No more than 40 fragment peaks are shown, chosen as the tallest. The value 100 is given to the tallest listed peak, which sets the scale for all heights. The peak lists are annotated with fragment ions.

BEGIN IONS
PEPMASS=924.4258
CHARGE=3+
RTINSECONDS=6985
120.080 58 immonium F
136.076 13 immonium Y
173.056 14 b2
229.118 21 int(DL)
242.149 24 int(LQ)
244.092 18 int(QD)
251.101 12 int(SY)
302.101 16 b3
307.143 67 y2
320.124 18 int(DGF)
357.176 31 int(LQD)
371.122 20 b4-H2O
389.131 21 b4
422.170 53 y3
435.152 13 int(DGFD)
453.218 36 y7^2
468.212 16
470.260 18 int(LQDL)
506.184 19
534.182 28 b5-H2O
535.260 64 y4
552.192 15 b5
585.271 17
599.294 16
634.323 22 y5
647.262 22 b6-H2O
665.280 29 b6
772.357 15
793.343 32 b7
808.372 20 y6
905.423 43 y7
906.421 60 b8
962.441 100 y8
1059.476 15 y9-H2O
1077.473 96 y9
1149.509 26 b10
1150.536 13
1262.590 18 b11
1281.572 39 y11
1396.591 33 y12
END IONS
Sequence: DGESYLQLQDLLDGFDGPC[Propionamide]VLDC[Carbamidomethyl]K, probability 0.90
Formula: C119H183N29O43S2
Theoretical neutral mass: 2770.2466 Da
Mass error: +3.2 ppm
Bond coverage: 19 of 23
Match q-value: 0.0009
From protein: Inositol-trisphosphate 3-kinase A (Itpka, P17105)
Protein positions: 239-262
Organism: Rattus norvegicus
Precursor neutral mass: 2770.256 Da

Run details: Material from Rattus norvegicus was analysed. Digestion was done with trypsin. Precursors were fragmented using HCD; instrument: Orbitrap Exploris 480.